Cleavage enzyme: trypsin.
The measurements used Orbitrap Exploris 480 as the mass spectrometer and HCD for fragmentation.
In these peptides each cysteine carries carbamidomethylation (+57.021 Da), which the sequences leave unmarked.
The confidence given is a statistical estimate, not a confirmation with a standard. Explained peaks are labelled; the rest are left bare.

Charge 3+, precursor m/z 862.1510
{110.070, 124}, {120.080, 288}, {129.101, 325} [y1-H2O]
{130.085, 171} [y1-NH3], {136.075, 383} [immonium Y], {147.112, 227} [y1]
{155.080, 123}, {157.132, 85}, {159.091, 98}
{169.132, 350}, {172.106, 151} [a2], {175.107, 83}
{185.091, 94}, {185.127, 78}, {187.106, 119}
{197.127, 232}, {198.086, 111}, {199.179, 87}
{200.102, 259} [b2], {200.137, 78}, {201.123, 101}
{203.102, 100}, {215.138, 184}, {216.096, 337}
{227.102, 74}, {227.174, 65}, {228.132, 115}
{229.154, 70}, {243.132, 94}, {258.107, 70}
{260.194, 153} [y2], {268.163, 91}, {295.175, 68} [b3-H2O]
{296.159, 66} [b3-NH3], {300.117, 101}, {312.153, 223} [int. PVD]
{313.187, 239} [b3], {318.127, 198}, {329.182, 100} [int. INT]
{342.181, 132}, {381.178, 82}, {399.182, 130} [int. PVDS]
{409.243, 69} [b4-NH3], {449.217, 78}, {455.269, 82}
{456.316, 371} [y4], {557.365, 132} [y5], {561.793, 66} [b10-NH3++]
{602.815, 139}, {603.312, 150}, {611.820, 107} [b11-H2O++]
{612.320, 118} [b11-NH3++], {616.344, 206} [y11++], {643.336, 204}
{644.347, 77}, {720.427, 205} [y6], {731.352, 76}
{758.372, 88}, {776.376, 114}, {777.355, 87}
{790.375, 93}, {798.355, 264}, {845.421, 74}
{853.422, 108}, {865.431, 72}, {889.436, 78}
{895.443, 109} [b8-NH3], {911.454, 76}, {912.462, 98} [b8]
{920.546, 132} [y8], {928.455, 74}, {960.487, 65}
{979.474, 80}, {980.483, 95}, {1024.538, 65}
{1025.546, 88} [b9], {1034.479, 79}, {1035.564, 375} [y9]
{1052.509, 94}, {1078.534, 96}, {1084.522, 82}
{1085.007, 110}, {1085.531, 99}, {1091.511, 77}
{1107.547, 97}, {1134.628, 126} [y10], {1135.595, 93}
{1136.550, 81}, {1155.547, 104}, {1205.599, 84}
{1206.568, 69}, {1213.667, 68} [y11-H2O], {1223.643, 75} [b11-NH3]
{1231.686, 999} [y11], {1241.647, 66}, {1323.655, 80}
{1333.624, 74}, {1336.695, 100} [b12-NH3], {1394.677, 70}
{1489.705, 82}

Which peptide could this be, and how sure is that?
QAIIEKNDINTLPVDSIYTPVLK
Conf.: very high, 99%

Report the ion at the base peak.
Identity of m/z 1231.686: y11 - the last 11 residues (PVDSIYTPVLK), charge 1+.